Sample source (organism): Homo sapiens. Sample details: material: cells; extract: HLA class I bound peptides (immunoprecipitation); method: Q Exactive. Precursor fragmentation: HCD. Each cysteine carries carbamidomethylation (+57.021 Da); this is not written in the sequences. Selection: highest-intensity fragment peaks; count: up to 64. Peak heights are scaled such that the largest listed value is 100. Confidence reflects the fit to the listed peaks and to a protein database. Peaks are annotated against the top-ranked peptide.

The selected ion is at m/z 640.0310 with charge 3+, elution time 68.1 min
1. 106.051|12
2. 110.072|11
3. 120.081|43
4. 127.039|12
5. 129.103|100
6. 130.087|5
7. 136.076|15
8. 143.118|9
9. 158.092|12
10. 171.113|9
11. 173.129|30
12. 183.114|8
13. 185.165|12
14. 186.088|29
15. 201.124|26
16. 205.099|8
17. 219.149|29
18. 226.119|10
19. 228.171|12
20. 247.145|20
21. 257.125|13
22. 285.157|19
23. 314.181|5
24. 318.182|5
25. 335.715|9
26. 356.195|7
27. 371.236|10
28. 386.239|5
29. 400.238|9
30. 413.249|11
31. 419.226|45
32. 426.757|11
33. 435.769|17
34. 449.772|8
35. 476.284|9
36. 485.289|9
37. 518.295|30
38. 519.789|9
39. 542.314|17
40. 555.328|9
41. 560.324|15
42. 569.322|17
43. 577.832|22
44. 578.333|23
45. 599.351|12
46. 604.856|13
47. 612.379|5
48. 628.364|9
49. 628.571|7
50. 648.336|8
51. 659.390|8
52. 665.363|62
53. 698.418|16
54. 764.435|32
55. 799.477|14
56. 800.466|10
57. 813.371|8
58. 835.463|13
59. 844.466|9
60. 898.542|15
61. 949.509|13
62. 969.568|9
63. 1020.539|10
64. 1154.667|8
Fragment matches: y1 at 106.051 | imm. F at 120.081 | VA-CO internal at 143.118 | AN-CO internal at 158.092 | VA internal at 171.113 | VT-CO internal at 173.129 | VT-H2O internal at 183.114 | AN internal at 186.088 | VT internal at 201.124 | VF-CO internal at 219.149 | b2-NH3 at 226.119 | VK internal at 228.171 | VF internal at 247.145 | ANA internal at 257.125 | VAN internal at 285.157 | KNA internal at 314.181 | AVF internal at 318.182 | VANA internal at 356.195 | b3 at 371.236 | b7^2 at 400.238 | VKNA internal at 413.249 | y4 at 419.226 | b8^2 at 449.772 | b9-H2O^2 at 476.284 | b9^2 at 485.289 | y5 at 518.295 | b10^2 at 542.314 | b11-NH3^2 at 569.322 | b11^2 at 577.832 | b11^2 13C at 578.333 | b5 at 599.351 | y6-NH3 at 648.336 | y6 at 665.363 | b6 at 698.418 | y7 at 764.435 | b7 at 799.477 | y8 at 835.463 | b8 at 898.542 | y9 at 949.509 | b9 at 969.568 | y10 at 1020.539 | b11 at 1154.667
Sequence: KNKDIVTVANAVFVKNAS
ID confidence: 99%
Elemental formula: C85H144N24O26
Precursor mass error: +1.5 ppm
Cleavages seen: 12 of 17
From protein: Glia-derived nexin (SERPINE2, P07093)
Order not shown by the fragments: K1-K3, D4-I5, K15-A17